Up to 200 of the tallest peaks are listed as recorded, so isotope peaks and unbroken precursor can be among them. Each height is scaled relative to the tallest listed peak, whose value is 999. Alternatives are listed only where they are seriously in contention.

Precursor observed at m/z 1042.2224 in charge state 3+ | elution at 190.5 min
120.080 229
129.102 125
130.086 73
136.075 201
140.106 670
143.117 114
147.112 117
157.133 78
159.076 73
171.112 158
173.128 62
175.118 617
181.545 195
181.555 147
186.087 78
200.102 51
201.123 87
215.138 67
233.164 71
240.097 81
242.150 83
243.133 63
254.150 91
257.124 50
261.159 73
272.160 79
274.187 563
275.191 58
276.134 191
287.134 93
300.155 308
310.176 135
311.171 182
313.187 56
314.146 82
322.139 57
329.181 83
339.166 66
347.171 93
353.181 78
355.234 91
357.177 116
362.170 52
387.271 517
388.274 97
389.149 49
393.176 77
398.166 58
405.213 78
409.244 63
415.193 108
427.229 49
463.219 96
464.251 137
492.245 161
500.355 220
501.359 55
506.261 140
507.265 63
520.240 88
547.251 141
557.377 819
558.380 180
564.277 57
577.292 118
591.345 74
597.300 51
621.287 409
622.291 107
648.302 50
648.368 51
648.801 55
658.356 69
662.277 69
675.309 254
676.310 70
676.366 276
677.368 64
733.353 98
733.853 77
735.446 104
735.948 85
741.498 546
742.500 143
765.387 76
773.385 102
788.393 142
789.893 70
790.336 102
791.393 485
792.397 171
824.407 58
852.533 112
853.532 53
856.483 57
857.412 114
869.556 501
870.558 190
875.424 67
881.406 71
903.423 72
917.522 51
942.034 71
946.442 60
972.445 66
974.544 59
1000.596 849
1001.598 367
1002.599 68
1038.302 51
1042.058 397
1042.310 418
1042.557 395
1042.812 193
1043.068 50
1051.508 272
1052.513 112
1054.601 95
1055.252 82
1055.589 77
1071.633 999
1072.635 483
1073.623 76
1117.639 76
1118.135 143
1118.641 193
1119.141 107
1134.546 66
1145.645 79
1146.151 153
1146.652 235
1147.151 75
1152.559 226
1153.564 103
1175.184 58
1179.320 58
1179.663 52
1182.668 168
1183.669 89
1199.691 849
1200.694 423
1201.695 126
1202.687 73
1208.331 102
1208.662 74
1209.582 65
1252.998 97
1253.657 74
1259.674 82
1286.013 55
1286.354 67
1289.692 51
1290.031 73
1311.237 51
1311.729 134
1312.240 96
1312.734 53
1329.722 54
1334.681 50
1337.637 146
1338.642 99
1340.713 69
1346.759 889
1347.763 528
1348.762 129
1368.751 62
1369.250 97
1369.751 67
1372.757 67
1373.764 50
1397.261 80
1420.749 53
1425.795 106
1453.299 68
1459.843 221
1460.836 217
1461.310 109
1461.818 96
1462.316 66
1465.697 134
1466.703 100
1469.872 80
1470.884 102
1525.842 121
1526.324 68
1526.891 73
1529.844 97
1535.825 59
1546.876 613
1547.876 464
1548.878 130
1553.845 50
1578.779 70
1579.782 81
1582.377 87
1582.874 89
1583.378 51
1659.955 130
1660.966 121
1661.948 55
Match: AVTGYK[+56.0262]DPYTGQQISLFQAMQK[+56.0262]GLIVR
Assignment confidence: 0.90
Modifications: propionylation on K6 and propionylation on K22
Chemical formula: C142H226N36O41S
Calculated mass: 3123.6427 Da
Precursor mass error: +0.9 ppm
Intensity explained: 66%
Taxon: Homo sapiens
Order not shown by the fragments: A1-V2, P8-Y9
Assigned peaks: 120.080 is immonium F, 136.075 is immonium Y, 143.117 is a2, 159.076 is int(TG), 171.112 is b2, 173.128 is int(VT-CO), 175.118 is y1, 186.087 is int(GQ), 200.102 is int(QA), 201.123 is int(VT), 233.164 is int(LF-CO), 242.150 is int(QI), 254.150 is b3-H2O, 257.124 is int(QQ), 261.159 is int(LF), 272.160 is b3, 274.187 is y2, 275.191 is y2 M+1, 276.134 is int(FQ), 287.134 is int(TGQ), 300.155 is int(K[+56.0262]D), 311.171 is b4-H2O, 313.187 is int(QK[+56.0262]), 314.146 is int(GQQ), 322.139 is int(TGY), 329.181 is b4, 347.171 is int(FQA), 355.234 is int(K[+56.0262]GL), 362.170 is int(PYT), 387.271 is y3, 388.274 is y3 M+1, 405.213 is int(GYK[+56.0262]), 415.193 is int(TGQQ), 427.229 is int(GQQI), 463.219 is int(YK[+56.0262]D), 464.251 is a5, 492.245 is b5, 500.355 is y4, 501.359 is y4 M+1, 506.261 is int(TGYK[+56.0262]), 507.265 is int(TGYK[+56.0262]) M+1, 520.240 is int(GYK[+56.0262]D), 547.251 is int(PYTGQ), 557.377 is y5, 558.380 is y5 M+1, 648.368 is a6, 658.356 is b6-H2O, 675.309 is int(PYTGQQ), 676.310 is int(PYTGQQ) M+1, 676.366 is b6, 677.368 is b6 M+1, 733.353 is b13(2+), 733.853 is b13(2+) M+1, 741.498 is y6, 742.500 is y6 M+1, 773.385 is b7-H2O, 789.893 is b14(2+), 791.393 is b7, 792.397 is b7 M+1, 824.407 is b15-H2O(2+), 852.533 is y7-NH3, 853.532 is y7-NH3 M+1, 869.556 is y7, 870.558 is y7 M+1, 1000.596 is y8, 1001.598 is y8 M+1, 1002.599 is y8 M+2, 1051.508 is b9, 1052.513 is b9 M+1, 1054.601 is y9-NH3, 1071.633 is y9, 1072.635 is y9 M+1, 1134.546 is b10-H2O, 1152.559 is b10, 1153.564 is b10 M+1, 1182.668 is y10-NH3, 1183.669 is y10-NH3 M+1, 1199.691 is y10, 1200.694 is y10 M+1, 1201.695 is y10 M+2, 1209.582 is b11, 1329.722 is y11-NH3, 1337.637 is b12, 1338.642 is b12 M+1, 1346.759 is y11, 1347.763 is y11 M+1, 1348.762 is y11 M+2, 1459.843 is y12, 1460.836 is y12 M+1, 1465.697 is b13, 1466.703 is b13 M+1, 1529.844 is y13-NH3, 1546.876 is y13, 1547.876 is y13 M+1, 1548.878 is y13 M+2, 1578.779 is b14, 1579.782 is b14 M+1, 1659.955 is y14, 1660.966 is y14 M+1

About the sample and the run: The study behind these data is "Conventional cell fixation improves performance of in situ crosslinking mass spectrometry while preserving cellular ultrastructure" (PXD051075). The study's record names Escherichia coli and Homo sapiens. Conditions of this sample: strain: A549; material: cells; treatment: 4% formaldehyde fixation; dose: 1 mM labeling reagent; time: 30 min labeling; medium: Ham's F-12K with 10% FBS. Protein cleavage by trypsin. MS/MS on Orbitrap Eclipse, fragmentation by HCD.